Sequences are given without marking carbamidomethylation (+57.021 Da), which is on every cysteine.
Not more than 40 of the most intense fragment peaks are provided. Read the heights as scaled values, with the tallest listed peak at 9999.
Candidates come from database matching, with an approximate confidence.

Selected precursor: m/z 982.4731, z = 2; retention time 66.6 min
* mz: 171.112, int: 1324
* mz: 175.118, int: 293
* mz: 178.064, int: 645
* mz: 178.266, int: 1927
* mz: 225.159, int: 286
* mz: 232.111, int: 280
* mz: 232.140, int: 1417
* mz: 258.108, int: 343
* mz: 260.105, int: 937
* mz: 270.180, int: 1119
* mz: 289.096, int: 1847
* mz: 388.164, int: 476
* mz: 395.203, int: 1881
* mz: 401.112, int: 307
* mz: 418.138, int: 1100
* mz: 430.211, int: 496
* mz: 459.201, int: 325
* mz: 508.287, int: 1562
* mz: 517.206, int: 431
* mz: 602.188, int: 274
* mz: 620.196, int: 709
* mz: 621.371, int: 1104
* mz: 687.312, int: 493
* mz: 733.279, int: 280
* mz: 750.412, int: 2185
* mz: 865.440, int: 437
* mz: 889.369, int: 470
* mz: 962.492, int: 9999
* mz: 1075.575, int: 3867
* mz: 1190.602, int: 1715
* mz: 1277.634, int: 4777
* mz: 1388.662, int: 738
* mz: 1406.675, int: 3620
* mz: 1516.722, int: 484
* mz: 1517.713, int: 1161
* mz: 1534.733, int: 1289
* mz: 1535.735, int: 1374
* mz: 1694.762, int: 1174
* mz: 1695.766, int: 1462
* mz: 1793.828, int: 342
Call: AVVCQESDLPDELLYGR, 99%
Formula: C84H134N22O30S
Precursor mass error: -2.1 ppm
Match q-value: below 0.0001
Order taken from the database: A1-V2
Fragment matches:
175.118: y_1
232.140: y_2
395.203: y_3
508.287: y_4
621.371: y_5
750.412: y_6
865.440: y_7
962.492: y_8
1075.575: y_9
1190.602: y_10
1277.634: y_11
1406.675: y_12
1534.733: y_13
1694.762: y_14
1793.828: y_15
171.112: b_2
270.180: b_3
430.211: b_4
687.312: b_6
889.369: b_8
1388.662: y_12-H2O
1516.722: y_13-H2O
1517.713: y_13-NH3
232.111: int(VC-CO)
258.108: int(QE)
260.105: int(VC)
289.096: int(CQ)
388.164: int(VCQ)
418.138: int(CQE)
517.206: int(VCQE)
1535.735: y_13 iso1
1695.766: y_14 iso1

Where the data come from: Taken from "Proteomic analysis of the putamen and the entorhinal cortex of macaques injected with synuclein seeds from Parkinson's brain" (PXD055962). Sample details: organism: Papio (baboon). Proteins were proteolysed with trypsin. How were the spectra acquired? On Orbitrap Fusion Lumos, using HCD.